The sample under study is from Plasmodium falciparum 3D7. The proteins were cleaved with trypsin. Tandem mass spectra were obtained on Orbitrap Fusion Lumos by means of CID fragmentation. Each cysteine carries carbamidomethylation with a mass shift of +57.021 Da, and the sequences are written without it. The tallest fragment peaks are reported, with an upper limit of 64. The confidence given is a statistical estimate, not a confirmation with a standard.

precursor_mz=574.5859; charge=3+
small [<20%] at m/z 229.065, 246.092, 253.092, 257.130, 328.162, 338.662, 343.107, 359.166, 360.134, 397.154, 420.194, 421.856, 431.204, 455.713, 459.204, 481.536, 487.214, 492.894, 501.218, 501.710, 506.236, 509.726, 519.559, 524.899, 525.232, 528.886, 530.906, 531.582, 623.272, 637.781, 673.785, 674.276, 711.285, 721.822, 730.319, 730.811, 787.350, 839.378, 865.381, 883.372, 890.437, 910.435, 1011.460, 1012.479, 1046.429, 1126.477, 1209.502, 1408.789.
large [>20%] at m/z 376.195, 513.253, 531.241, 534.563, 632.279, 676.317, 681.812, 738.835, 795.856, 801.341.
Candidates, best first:
* MNNVHDTAYYHNSR [99%]
Precursor error: -1.0 ppm; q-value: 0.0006; Protein match: Merozoite surface protein MSA180 (PF3D7_1014100, Q8IJQ4); Position in protein: 707-720; Neutral mass: 1720.736 Da; Cleavage: one end was not made by the enzyme; Residues the ladder does not order: S13-R14
Identified fragments: b2-NH3+ = 229.065, b2+ = 246.092, int. HD = 253.092, y4++ = 257.130, int. NNV = 328.162, y5++ = 338.662, b3-NH3+ = 343.107, y3-NH3+ = 359.166, b3+ = 360.134, y3+ = 376.195, y6++ = 420.194, y7++ = 455.713, b4+ = 459.204, y12+++ = 492.894, y8++ = 506.236, y4+ = 513.253, y13+++ = 530.906, y13+++ isotope = 531.241, y10-H2O++ = 623.272, y10++ = 632.279, b11++ = 673.785, y5+ = 676.317, y11++ = 681.812, b6+ = 711.285, y12-NH3++ = 730.319, b12++ = 730.811, y12++ = 738.835, y13-NH3++ = 787.350, y13++ = 795.856, y6+ = 839.378, b8+ = 883.372, y8+ = 1011.460, b9+ = 1046.429, y9+ = 1126.477, b10+ = 1209.502